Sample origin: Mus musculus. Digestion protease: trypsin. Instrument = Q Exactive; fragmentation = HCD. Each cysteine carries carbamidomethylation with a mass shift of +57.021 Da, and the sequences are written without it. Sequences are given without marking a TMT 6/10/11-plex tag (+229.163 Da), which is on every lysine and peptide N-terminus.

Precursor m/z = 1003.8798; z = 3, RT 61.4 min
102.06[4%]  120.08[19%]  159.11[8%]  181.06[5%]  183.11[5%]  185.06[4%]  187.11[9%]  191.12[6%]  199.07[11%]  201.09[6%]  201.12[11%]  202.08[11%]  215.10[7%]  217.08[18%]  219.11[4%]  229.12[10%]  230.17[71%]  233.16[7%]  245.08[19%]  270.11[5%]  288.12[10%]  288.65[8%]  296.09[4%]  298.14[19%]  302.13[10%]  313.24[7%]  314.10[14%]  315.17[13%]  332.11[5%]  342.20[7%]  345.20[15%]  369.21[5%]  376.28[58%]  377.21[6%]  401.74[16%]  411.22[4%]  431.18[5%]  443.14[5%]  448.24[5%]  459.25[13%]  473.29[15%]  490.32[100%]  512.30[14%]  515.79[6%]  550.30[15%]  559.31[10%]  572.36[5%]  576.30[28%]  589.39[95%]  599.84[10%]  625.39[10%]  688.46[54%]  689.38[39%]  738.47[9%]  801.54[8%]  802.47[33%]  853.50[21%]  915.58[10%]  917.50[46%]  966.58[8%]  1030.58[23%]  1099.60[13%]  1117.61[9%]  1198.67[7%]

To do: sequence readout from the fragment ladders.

The precursor's neutral mass is 3008.618 Da, given m/z 1003.8798 and charge 3+.

y ladder, starting at 19.018 for water plus a proton, read from the C-terminus:
y1 376.28: +357.26 = K(+229.16)
y2 490.32: +114.04 = N
y3 589.39: +99.07 = V
y4 688.46: +99.07 = V
y5 801.54: +113.08 = L/I
y6 915.58: +114.04 = N
Final y -> MH+: 2094.04 = residues left unassigned

b ions: N-terminus first, starting mass one proton (1.007):
b1 377.21: +376.20 = M(+15.99) with the terminal +229.16
b2 448.24: +71.03 = A
b3 576.30: +128.06 = Q
b4 689.38: +113.08 = L/I
b5 802.47: +113.09 = L/I
b6 917.50: +115.03 = D
b7 1030.58: +113.08 = L/I
b8 1117.61: +87.03 = S

Across the two ladders, b 1117.61 to the complement of y 915.58: 977.44 = residues left unassigned

Together the steps give M[Oxidation]AQLLDLS[gap 977.44]NLVVNK, with each open stretch written as its mass. Any L could be I.

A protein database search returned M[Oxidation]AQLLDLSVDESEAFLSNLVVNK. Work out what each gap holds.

The gap of 977.44 is VDESEAFLS, calculated 977.434.
Peptide mass: 3008.615 Da (calculated).

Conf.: 99%
Assigned peaks:
- Imm-E, 102.06
- Imm-F, 120.08
- internal SV-CO, 159.11
- internal LS-H2O, 183.11
- internal SV, 187.11
- internal AF-CO, 191.12
- internal ES-H2O, 199.07
- internal EA, 201.09
- internal LS, 201.12
- internal SN, 202.08
- internal VD, 215.10
- internal ES, 217.08
- internal AF, 219.11
- internal LD, 229.12
- tag ion, 230.17
- internal DE, 245.08
- internal SEA-H2O, 270.11
- internal SEA, 288.12
- internal SVD, 302.13
- internal DES-H2O, 314.10
- internal LSN, 315.17
- internal DES, 332.11
- internal LLD, 342.20
- y1, 376.28
- b1, 377.21
- internal SVDE, 431.18
- b2, 448.24
- y2-NH3, 473.29
- y2, 490.32
- b3-CH4SO, 512.30
- y3-NH3, 572.36
- b3, 576.30
- y3, 589.39
- b4-CH4SO, 625.39
- y4, 688.46
- b4, 689.38
- b5-CH4SO, 738.47
- y5, 801.54
- b5, 802.47
- b6-CH4SO, 853.50
- y6, 915.58
- b6, 917.50
- b7-CH4SO, 966.58
- b7, 1030.58
- b8-H2O, 1099.60
- b8, 1117.61
- b9-H2O, 1198.67